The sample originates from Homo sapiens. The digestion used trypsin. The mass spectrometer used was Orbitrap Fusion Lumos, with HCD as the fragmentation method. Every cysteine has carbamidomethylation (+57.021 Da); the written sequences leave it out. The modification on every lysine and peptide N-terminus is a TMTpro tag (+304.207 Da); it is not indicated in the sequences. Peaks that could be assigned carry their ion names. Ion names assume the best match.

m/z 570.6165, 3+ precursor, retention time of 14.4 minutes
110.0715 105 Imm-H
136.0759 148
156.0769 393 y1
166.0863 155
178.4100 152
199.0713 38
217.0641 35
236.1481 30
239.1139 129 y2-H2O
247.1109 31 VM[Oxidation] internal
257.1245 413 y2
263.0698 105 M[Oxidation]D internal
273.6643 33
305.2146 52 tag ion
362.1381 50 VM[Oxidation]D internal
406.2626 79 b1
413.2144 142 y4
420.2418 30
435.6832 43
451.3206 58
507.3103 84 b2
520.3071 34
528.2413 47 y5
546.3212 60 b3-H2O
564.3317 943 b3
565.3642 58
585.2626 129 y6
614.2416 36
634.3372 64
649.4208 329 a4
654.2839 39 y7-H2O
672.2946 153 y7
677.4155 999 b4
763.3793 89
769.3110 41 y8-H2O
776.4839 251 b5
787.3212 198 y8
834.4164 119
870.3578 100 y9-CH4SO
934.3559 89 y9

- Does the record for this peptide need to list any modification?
  Yep: oxidation on M6.

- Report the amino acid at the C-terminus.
  Histidine, written H.

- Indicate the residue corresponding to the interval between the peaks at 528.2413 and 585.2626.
  The gap amounts to 57.0213; the matching residue is glycine (G) at residue mass 57.0215.

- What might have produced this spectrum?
  #1 TTGIVM[Oxidation]DSGDGVTH	almost certain

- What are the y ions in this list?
  y1, y2, y4, y5, y6, y7, y8 and y9.